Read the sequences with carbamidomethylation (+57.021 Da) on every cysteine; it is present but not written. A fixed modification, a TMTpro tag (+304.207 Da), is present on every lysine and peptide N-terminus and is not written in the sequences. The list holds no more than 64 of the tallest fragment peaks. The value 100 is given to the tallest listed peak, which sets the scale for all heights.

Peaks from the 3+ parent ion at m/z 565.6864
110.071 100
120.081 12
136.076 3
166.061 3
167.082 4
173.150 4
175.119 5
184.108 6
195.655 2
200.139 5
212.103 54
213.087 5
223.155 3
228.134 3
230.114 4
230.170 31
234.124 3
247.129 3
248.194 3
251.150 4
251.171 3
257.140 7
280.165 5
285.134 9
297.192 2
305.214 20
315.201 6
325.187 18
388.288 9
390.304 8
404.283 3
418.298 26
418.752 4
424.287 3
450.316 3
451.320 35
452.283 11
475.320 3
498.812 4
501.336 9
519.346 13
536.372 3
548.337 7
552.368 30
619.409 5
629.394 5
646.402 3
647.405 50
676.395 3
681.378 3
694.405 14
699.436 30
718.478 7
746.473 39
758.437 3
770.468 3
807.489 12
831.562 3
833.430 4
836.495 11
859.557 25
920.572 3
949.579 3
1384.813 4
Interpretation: ITQVLHFTK
Conf.: confident, 99%
Formula: C67[13C]14H133N15[15N]4O19; Share of listed intensity explained: 73%; Backbone bonds with an ion: 8 of 8; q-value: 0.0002; Residues the ladder does not order: none
Peak labels:
m/z 110.071: imm H
m/z 120.081: imm F
m/z 200.139: internal QV-CO
m/z 212.103: internal TQ-H2O
m/z 223.155: internal LH-CO
m/z 228.134: internal QV
m/z 230.114: internal TQ
m/z 251.150: internal LH
m/z 257.140: internal HF-CO
m/z 285.134: internal HF
m/z 305.214: whole tag
m/z 390.304: a1
m/z 418.298: b1
m/z 418.752: y4++
m/z 451.320: y1
m/z 498.812: b6++
m/z 501.336: b2-H2O
m/z 519.346: b2
m/z 552.368: y2
m/z 619.409: a3
m/z 629.394: b3-H2O
m/z 647.405: b3
m/z 699.436: y3
m/z 718.478: a4
m/z 746.473: b4
m/z 831.562: a5
m/z 836.495: y4
m/z 859.557: b5
m/z 949.579: y5

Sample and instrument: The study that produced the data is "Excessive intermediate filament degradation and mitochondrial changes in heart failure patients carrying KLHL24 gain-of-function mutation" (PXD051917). The sample under study is from Homo sapiens. Digestion protease: trypsin. Mass spectrometer: Orbitrap Exploris 480. Fragmentation method: HCD.